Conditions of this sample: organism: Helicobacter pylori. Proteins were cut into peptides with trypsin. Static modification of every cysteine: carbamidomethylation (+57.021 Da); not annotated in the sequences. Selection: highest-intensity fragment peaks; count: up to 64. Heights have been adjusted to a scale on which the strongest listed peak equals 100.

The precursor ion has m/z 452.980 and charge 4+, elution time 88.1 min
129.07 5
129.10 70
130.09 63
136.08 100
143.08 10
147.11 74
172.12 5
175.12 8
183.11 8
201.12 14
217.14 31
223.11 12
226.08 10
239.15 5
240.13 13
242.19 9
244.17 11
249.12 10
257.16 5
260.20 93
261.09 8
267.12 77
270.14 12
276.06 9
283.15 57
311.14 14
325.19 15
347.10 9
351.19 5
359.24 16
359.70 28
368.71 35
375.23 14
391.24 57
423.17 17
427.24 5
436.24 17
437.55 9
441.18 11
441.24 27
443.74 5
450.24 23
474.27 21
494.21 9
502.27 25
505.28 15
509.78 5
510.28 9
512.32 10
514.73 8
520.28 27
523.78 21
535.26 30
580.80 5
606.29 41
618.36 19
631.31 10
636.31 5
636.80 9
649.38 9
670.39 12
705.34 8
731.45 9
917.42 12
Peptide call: KQIAAHSYFNEEMIK, 99%
Modified residues: none
Monoisotopic mass: 1807.8927 Da
Backbone bonds with an ion: 11 of 14
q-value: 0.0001
Source protein: Oxygen-insensitive NADPH nitroreductase (rdxA, O25608)
Residues the ladder does not order: K1-Q2, I3-A5
What each peak is:
ion	m/z
y1 +K	147.11
y2 +I	260.20
y3 +M	391.24
y4 +E	520.28
b2 +KQ	257.16
b5 +IAA	512.32
b6 +H	649.38
b6 2+	325.19
b7 2+ +S	368.71
b8 2+ +Y	450.24
b9 2+ +F	523.78
b10 2+ +N	580.80
y1-H2O	129.10
y1-NH3	130.09
y2-H2O	242.19
y4-H2O	502.27
y5-H2O	631.31
b2-H2O	239.15
b2-NH3	240.13
b7-H2O 2+	359.70
b8-H2O 2+	441.24
b11-H2O 2+	636.31
b11-NH3 2+	636.80
internal-AA	143.08
internal-EM	261.09
internal-YF-CO	283.15
internal-YF	311.14
imm Y	136.08